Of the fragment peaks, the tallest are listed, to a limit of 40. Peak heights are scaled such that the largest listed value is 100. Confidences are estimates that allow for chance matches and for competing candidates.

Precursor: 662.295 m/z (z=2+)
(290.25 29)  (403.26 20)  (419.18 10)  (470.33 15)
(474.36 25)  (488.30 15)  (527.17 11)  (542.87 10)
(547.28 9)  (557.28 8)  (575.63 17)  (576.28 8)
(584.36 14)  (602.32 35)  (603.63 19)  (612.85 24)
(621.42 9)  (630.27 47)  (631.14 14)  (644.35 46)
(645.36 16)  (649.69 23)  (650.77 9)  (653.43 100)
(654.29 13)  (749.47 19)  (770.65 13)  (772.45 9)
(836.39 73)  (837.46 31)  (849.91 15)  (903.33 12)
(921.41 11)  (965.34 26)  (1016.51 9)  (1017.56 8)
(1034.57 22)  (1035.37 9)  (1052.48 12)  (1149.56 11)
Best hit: VGDSESM[Oxidation]QAIDR (99%)
Modified residues: oxidation on M7
Formula: C51H86N16O23S
Measured neutral mass: 1322.575 Da
Residues whose order the peaks leave open: G2-D3
Peak identities:
(290.25 29)(y2)  (403.26 20)(y3)  (419.18 10)(?)  (470.33 15)(b5-18)
(474.36 25)(y4)  (488.30 15)(b5)  (527.17 11)(y9^2)  (542.87 10)(?)
(547.28 9)(?)  (557.28 8)(b6-18)  (575.63 17)(?)  (576.28 8)(?)
(584.36 14)(y5-18 or y10^2)  (602.32 35)(y5)  (603.63 19)(?)  (612.85 24)(y11^2)
(621.42 9)(?)  (630.27 47)(?)  (631.14 14)(?)  (644.35 46)(?)
(645.36 16)(?)  (649.69 23)(?)  (650.77 9)(?)  (653.43 100)(prec-18^2)
(654.29 13)(?)  (749.47 19)(y6)  (770.65 13)(?)  (772.45 9)(?)
(836.39 73)(y7)  (837.46 31)(y7 isotope)  (849.91 15)(?)  (903.33 12)(b9-18)
(921.41 11)(b9)  (965.34 26)(y8)  (1016.51 9)(b10-18)  (1017.56 8)(?)
(1034.57 22)(b10)  (1035.37 9)(b10 isotope)  (1052.48 12)(y9)  (1149.56 11)(b11)

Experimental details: The study's record names Bathymodiolus thermophilus and Bathymodiolus azoricus. Conditions of this sample: material: gill tissue. Digest: trypsin. Fragments were measured at unit resolution, so match them within 0.5 m/z.